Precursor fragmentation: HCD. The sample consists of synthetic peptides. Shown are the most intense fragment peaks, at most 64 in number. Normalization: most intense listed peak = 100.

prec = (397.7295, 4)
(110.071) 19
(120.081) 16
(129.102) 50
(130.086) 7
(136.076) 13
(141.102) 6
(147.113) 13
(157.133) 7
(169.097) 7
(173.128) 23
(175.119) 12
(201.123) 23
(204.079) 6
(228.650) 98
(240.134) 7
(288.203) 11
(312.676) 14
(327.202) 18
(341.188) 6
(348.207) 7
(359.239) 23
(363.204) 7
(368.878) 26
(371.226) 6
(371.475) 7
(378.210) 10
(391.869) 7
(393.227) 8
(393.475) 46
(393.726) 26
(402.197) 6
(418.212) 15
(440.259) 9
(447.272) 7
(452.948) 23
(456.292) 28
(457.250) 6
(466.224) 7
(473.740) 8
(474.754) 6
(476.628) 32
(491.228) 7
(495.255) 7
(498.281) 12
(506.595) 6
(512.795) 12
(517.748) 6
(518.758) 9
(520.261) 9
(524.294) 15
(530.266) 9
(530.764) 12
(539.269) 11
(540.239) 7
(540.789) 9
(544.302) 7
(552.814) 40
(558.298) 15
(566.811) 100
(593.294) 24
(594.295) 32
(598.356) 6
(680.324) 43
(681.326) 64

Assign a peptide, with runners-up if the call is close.
C[+57.0215]ALVRARPAHPALR (very high)

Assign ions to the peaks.
110.071 imm H
175.119 y1
204.079 a2
228.650 y4^2
288.203 y2
359.239 y3
378.210 b10^3
393.227 precursor-H2O^4
393.475 precursor-NH3^4
393.726 precursor-NH3^4+i
452.948 y12^3
456.292 y4
476.628 y13^3
498.281 b9^2
558.298 b10-NH3^2
566.811 b10^2